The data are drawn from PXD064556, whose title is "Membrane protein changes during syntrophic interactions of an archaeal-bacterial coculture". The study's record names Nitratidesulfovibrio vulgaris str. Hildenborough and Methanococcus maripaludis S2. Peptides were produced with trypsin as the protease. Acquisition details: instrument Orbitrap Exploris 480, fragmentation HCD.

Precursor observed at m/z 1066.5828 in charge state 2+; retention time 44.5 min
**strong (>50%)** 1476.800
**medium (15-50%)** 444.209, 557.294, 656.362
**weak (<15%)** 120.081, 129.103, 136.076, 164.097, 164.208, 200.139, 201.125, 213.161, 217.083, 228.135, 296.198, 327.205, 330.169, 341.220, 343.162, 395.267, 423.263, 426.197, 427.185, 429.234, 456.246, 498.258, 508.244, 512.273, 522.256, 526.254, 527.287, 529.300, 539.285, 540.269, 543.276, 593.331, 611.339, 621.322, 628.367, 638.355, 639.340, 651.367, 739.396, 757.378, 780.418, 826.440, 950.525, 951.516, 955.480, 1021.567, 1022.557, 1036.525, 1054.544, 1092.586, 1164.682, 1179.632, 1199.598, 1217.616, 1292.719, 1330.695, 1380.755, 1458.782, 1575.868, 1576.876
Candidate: TDLNLVPSISAAGIEEVYLK
How sure: 99%
Elemental formula: C96H158N22O32; Theoretical neutral mass: 2131.1413 Da; Bond coverage: 13 of 19; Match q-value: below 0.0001; From protein: TiaS-like TCKD domain-containing protein (MMP1593, Q6LWW1); Measured neutral mass: 2131.151 Da; Order taken from the database: T1-D2, P7-S8, G13-I14, E16-V17, Y18-K20
Peak assignments: 1476.800 is y14; 557.294 is b5; 444.209 is b4; 656.362 is b6; 540.269 is b5-NH3; 228.135 is int(LN); 529.300 is a5; 1179.632 is y11; 639.340 is b6-NH3; 1576.876 is y15 iso1; 341.220 is int(LNL); 1575.868 is y15; 129.103 is y1-H2O; 539.285 is b5-H2O; 638.355 is b6-H2O; 343.162 is int(DLN); 456.246 is int(DLNL); 780.418 is y6; 327.205 is int(NLV); 950.525 is y8; 330.169 is b3; 423.263 is y3; 628.367 is a6; 1021.567 is y9; 200.139 is int(LN-CO); 426.197 is b4-H2O; 136.076 is imm. Y; 427.185 is b4-NH3; 1092.586 is y10; 1458.782 is y14-H2O; 217.083 is b2; 651.367 is y5; 201.125 is int(SI); 1292.719 is y12; 213.161 is int(LV); 1022.557 is b10-H2O; 527.287 is int(PSISAA)